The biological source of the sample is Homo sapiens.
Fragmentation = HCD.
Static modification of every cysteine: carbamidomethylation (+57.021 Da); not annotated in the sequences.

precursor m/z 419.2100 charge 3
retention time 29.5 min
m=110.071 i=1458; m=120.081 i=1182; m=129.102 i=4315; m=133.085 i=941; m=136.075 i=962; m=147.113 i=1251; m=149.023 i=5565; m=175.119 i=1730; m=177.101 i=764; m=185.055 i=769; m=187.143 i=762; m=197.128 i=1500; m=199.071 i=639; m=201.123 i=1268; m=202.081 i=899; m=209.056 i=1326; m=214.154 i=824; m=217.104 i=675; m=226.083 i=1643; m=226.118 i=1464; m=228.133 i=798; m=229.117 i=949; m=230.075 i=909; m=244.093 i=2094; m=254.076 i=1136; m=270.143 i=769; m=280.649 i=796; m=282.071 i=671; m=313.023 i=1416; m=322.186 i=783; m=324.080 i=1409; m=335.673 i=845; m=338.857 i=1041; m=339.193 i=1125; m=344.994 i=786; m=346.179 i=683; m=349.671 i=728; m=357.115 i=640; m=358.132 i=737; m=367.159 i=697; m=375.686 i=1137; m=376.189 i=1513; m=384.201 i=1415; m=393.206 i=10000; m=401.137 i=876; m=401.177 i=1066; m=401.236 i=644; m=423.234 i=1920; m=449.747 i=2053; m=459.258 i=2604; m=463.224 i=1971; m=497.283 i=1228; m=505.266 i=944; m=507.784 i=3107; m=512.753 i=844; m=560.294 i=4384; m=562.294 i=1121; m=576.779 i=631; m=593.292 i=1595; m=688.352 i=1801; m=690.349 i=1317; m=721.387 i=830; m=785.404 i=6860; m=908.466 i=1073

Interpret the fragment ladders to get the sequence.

With a charge of 3+, the precursor at m/z 419.2100 amounts to 1254.608 Da as a neutral molecule.

y-ion series, C-terminus onward, starting at 19.018 (water plus a proton):
y1 175.119: +156.101 = R
y2 322.186: +147.067 = F
y3 423.234: +101.048 = T
y4 560.294: +137.060 = H
y5 688.352: +128.058 = Q
y6 785.404: +97.052 = P
Going from the last y ion to the whole peptide (MH+): 470.21 = a gap of unknown composition

b fragments, read from the N-terminus, starting with one proton (1.007):
b2 230.075: +229.068 = a gap, perhaps D + N
b3 358.132: +128.057 = Q

Across the two ladders, b 358.132 to the complement of y 785.404: 113.09 = L/I

The steps fix [gap 229.068]QLPQHTFR, where a mass stands for residues that they leave open. L is written for L/I.

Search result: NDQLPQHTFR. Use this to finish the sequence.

The gap of 229.068 is ND, calculated 229.070.
Its calculated mass is 1254.611 Da, and the precursor gives 1254.608.

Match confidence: near certain
Ion assignments:
imm H: 110.07
imm F: 120.08
y1: 175.12
a2: 202.08
b2: 230.08
y4(2+): 280.65
y2: 322.19
y5-H2O(2+): 335.67
b3: 358.13
y6-H2O(2+): 384.20
y6(2+): 393.21
y3: 423.23
y7(2+): 449.75
y8-NH3(2+): 505.27
y4: 560.29
y5: 688.35
y6: 785.40